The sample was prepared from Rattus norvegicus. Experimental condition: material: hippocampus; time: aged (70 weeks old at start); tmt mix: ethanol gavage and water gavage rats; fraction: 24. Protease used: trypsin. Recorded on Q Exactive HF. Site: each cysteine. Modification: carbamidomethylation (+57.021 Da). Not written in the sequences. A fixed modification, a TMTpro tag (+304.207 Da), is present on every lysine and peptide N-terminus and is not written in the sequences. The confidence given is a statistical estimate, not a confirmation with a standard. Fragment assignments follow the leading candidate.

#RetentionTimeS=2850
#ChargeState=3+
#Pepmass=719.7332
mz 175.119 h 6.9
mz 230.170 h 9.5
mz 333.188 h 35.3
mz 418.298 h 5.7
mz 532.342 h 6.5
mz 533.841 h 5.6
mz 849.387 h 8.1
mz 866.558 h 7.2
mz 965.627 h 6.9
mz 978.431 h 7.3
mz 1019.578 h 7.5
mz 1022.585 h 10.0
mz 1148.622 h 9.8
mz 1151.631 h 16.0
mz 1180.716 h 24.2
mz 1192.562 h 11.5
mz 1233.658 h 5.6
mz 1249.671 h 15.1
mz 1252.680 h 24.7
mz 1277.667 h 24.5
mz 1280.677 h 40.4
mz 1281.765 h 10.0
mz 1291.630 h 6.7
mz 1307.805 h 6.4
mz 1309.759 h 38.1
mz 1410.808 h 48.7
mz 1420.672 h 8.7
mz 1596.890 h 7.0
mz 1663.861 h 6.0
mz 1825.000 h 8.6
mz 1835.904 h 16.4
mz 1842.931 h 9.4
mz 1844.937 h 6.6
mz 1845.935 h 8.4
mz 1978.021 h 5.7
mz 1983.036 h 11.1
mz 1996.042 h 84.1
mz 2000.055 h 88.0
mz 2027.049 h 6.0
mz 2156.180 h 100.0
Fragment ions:
mz,ion
175.119,y1
333.188,y3
849.387,y7
978.431,y8
1192.562,y10
1291.630,y11
1420.672,y12
866.558,b2
965.627,b3
533.841,b4++
1596.890,b8
1825.000,b10
Proposed peptide: KEVTIECQIDGTR
Chance of being right: 0.99
PTMs: only the fixed ones | Molecular formula: C79[13C]14H159N21[15N]4O30S | Calculated monoisotopic mass: 2156.1756 Da | Mass error: +1.0 ppm | Backbone bonds with an ion: 9 of 12 | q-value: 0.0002 | Source protein: Sodium/potassium-transporting ATPase subunit beta-3 (Atp1b3, Q63377) | Neutral mass: 2156.178 Da | Order taken from the database: C7-Q8, I9-D10, G11-T12